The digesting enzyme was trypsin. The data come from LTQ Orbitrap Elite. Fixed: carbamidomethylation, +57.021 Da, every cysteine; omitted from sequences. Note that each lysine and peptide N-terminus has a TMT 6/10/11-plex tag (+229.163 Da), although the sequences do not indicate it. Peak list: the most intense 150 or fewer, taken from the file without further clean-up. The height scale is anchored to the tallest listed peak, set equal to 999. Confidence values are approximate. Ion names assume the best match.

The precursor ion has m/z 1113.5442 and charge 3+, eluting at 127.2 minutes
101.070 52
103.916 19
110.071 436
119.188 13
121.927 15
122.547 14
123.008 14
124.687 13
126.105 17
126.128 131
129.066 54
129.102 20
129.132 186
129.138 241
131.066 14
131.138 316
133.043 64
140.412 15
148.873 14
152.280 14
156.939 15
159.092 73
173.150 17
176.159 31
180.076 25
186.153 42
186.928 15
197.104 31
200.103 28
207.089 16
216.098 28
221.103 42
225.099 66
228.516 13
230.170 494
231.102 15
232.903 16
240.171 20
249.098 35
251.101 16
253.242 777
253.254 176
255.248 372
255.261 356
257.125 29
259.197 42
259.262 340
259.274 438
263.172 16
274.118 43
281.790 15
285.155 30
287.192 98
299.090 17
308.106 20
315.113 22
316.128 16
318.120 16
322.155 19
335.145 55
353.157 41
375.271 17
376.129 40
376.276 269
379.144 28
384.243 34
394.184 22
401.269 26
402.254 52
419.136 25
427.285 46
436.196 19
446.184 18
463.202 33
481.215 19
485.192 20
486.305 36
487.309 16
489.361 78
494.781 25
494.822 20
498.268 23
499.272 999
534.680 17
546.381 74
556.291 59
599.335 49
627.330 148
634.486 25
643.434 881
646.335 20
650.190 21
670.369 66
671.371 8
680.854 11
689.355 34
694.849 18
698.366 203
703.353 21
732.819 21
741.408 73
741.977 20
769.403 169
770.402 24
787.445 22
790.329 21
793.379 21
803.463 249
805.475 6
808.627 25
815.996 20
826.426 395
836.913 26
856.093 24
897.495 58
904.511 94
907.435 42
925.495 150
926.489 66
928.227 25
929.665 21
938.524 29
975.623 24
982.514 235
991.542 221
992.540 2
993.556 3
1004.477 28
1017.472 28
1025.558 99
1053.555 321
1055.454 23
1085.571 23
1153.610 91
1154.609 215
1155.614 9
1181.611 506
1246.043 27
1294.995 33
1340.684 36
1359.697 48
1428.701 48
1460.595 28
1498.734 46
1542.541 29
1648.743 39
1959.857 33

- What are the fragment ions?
  376.276	y1 +K
489.361	y2 +L
546.381	y3 +G
643.434	y4 +P
803.463	y5 +C
904.511	y6 +T
991.542	y7 +S
1154.609	y8 +Y
1340.684	y9 +W
287.192	b1 +G
384.243	b2 +P
499.272	b3 +N[Deamidated]
556.291	b4 +G
627.330	b5 +A
698.366	b6 +A
769.403	b7 +A
826.426	b8 +G
925.495	b9 +V
982.514	b10 +G
1053.555	b11 +A
1181.611	b12 +Q
703.353	b14^2 +HS
259.197	a1
599.335	a5
670.369	a6
741.408	a7
897.495	a9
1025.558	a11
1153.610	a12
129.066	int(GA)
197.104	int(HS-28)
200.103	int(AQ)
207.089	int(HS-18)
216.098	int(SQ)
225.099	int(HS)
251.101	int(YS)
257.125	int(GAQ)
274.118	int(SW)
285.155	int(AGVG)
308.106	int(CF)
315.113	int(CPG)
335.145	int(QHS-18)
353.157	int(QHS)
376.129	int(SQC)
379.144	int(CFA)
394.184	int(GAQH)
481.215	int(QHSQ)
101.070	imm Q
110.071	imm H
133.043	imm C(cam)
159.092	imm W
230.170	cleaved tag
126.128	reporter ion
129.132	reporter ion
129.138	reporter ion
131.138	reporter ion
671.371	a6 iso1
770.402	b7 iso1
992.540	y7 iso1
1155.614	y8 iso1

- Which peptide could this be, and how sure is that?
  * GPN[Deamidated]GAAAGVGAQHSQCFASWYSTCPGLK (confidence 99%)

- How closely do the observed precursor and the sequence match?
  The calculated value is m/z 1113.5411, and the resulting error is +2.8 ppm.